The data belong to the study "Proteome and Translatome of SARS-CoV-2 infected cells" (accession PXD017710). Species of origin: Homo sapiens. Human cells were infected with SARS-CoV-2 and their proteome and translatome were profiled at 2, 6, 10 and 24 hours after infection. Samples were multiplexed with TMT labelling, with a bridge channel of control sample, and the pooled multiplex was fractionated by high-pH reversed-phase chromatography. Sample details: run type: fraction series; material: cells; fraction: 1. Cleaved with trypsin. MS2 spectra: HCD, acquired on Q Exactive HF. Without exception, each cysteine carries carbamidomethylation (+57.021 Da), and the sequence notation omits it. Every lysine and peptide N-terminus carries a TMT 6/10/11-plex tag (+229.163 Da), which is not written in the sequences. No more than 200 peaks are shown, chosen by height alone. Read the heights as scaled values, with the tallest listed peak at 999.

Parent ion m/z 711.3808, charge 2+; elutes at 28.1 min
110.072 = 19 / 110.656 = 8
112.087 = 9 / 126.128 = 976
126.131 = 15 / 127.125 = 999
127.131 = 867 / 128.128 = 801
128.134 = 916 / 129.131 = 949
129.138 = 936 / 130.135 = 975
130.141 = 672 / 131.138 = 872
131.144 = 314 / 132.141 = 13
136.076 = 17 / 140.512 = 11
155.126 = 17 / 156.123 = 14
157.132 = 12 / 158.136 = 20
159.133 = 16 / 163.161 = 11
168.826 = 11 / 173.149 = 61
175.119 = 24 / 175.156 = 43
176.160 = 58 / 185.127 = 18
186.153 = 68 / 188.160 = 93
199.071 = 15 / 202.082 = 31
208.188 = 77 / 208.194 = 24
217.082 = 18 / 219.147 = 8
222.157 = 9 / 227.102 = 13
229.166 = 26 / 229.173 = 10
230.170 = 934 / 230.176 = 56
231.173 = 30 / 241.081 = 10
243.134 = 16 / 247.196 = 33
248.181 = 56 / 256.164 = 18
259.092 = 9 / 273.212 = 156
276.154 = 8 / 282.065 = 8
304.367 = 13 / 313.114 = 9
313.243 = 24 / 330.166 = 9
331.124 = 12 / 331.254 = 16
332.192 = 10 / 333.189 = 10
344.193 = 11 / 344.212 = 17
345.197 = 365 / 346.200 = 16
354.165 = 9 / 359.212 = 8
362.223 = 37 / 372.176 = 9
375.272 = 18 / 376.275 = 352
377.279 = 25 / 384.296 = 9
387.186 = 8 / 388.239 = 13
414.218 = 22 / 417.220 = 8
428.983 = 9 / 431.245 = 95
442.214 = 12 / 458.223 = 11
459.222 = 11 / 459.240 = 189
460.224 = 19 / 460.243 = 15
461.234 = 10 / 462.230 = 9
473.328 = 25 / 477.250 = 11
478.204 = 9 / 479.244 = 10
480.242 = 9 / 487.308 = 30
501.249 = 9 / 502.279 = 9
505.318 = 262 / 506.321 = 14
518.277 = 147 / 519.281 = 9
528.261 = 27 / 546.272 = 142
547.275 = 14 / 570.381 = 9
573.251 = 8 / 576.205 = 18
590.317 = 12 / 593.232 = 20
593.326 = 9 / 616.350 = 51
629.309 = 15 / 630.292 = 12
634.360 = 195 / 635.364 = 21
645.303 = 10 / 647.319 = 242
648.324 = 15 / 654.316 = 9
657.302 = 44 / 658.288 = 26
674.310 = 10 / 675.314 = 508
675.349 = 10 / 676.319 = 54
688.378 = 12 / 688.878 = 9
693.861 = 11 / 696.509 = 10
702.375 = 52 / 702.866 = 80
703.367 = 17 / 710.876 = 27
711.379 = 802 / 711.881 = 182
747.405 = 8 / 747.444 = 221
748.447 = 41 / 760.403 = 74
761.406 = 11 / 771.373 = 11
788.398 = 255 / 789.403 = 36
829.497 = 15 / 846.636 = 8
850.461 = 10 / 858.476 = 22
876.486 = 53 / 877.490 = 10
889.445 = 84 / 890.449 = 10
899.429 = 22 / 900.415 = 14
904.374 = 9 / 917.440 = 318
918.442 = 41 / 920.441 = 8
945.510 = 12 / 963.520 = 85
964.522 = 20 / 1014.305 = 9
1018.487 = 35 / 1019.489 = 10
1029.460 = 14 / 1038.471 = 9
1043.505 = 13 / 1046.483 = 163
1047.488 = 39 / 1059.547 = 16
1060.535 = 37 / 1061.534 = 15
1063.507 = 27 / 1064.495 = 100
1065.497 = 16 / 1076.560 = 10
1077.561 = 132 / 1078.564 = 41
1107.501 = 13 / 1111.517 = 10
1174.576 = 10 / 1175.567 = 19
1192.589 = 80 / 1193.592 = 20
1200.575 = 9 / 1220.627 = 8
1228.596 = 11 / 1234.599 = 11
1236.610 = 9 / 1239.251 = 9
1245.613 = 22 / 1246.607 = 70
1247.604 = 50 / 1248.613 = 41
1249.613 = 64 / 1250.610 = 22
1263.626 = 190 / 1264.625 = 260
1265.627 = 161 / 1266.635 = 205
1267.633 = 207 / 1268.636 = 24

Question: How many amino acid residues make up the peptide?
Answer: The peptide has 8 residues.

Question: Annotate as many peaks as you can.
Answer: 376.275 [y1 +K], 505.318 [y2 +E], 634.360 [y3 +E], 747.444 [y4 +L], 876.486 [y5 +E], 963.520 [y6 +S], 1077.561 [y7 +N], 345.197 [b1 +D], 459.240 [b2 +N], 546.272 [b3 +S], 675.314 [b4 +E], 788.398 [b5 +L], 917.440 [b6 +E], 1046.483 [b7 +E], 487.308 [y2-H2O], 616.350 [y3-H2O], 858.476 [y5-H2O], 945.510 [y6-H2O], 1059.547 [y7-H2O], 1060.535 [y7-NH3], 442.214 [b2-NH3], 528.261 [b3-H2O], 657.302 [b4-H2O], 658.288 [b4-NH3], 771.373 [b5-NH3], 899.429 [b6-H2O], 900.415 [b6-NH3], 1029.460 [b7-NH3], 431.245 [a2], 518.277 [a3], 647.319 [a4], 760.403 [a5], 889.445 [a6], 1018.487 [a7], 702.375 [prec-H2O²⁺], 702.866 [prec-NH3²⁺], 711.379 [prec²⁺], 199.071 [int SE-H2O], 202.082 [int NS], 217.082 [int SE], 241.081 [int EE-H2O], 243.134 [int EL], 259.092 [int EE], 313.114 [int NSE-H2O], 330.166 [int SEL], 331.124 [int NSE], 354.165 [int ELE-H2O], 372.176 [int ELE], 230.170 [intact tag], 126.128 [reporter ion], 126.131 [reporter ion], 127.125 [reporter ion], 127.131 [reporter ion], 128.128 [reporter ion], 128.134 [reporter ion], 129.131 [reporter ion], 129.138 [reporter ion], 130.135 [reporter ion], 130.141 [reporter ion], 131.138 [reporter ion], 131.144 [reporter ion], 132.141 [reporter ion M+1], 231.173 [intact tag M+1], 346.200 [b1 M+1], 377.279 [y1 M+1], 460.243 [b2 M+1], 506.321 [y2 M+1], 519.281 [a3 M+1], 547.275 [b3 M+1], 635.364 [y3 M+1], 648.324 [a4 M+1], 676.319 [b4 M+1], 703.367 [prec-NH3²⁺ M+1], 711.881 [prec²⁺ M+1], 748.447 [y4 M+1], 761.406 [a5 M+1], 789.403 [b5 M+1], 877.490 [y5 M+1], 890.449 [a6 M+1], 918.442 [b6 M+1], 964.522 [y6 M+1], 1019.489 [a7 M+1], 1047.488 [b7 M+1], 1061.534 [y7-NH3 M+1], 1078.564 [y7 M+1]

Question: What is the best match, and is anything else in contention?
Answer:
1. DNSELEEK | confident

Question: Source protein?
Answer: DNA repair protein RAD50 (RAD50, Q92878), residues 285 to 292.

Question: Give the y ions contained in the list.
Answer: y1, y2, y3, y4, y5, y6 and y7.